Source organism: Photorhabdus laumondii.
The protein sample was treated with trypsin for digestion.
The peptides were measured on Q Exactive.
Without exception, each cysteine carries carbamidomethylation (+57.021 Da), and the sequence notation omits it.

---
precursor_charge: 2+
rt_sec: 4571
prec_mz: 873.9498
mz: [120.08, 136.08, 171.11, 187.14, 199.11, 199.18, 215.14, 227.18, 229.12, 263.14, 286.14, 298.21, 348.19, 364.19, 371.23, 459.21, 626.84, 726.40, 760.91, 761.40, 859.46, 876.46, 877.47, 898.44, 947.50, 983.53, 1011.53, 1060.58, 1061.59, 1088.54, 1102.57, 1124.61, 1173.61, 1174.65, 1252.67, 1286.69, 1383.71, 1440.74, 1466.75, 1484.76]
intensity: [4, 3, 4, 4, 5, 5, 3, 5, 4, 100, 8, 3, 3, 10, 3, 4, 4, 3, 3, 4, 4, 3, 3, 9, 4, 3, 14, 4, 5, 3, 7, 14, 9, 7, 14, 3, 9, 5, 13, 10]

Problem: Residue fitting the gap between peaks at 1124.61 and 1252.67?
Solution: Difference 128.06, in line with glutamine (Q) (residue mass 128.06).

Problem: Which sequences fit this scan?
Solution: LDGLQAYHLLQMTPF, probability 0.99

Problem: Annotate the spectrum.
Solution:
ion	m/z
y2	263.14
y3	364.19
b2	229.12
b3	286.14
b8	898.44
b9	1011.53
b10	1124.61
b11	1252.67
b11²⁺	626.84
b12	1383.71
b13	1484.76
b13-H2O	1466.75
a9	983.53
int(GL)	171.11
int(TP)	199.11
int(LL-CO)	199.18
int(LL)	227.18
F immonium	120.08
Y immonium	136.08

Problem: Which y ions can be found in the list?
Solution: y2 and y3.